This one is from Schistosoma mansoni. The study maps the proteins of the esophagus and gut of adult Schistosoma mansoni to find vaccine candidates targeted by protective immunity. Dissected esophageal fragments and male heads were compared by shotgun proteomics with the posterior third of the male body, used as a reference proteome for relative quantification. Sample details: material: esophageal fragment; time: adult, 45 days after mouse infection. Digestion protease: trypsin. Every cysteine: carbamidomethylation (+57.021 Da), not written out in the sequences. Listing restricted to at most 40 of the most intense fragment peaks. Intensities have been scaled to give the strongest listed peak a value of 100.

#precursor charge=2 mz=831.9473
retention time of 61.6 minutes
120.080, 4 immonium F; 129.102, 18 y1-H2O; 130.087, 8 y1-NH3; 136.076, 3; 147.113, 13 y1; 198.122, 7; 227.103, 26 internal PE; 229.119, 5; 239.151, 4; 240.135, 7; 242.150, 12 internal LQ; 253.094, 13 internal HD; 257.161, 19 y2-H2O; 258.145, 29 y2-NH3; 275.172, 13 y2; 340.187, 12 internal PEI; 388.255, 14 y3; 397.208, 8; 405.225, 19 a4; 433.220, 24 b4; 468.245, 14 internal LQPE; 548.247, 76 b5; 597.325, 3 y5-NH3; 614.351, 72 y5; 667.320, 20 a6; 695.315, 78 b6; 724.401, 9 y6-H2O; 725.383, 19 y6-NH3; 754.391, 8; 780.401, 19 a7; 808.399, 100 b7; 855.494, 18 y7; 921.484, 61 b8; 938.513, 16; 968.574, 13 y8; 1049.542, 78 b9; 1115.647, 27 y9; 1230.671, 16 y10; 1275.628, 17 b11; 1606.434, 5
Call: (pyro)-QAIHDFILQPEIQK
Assignment confidence: firm, 99%
Elemental formula: C77H119N19O22; Matched intensity: 93%; Bond coverage: 9 of 13; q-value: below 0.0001; Neutral mass: 1661.880 Da; Order taken from the database: Q1-H4, P10-E11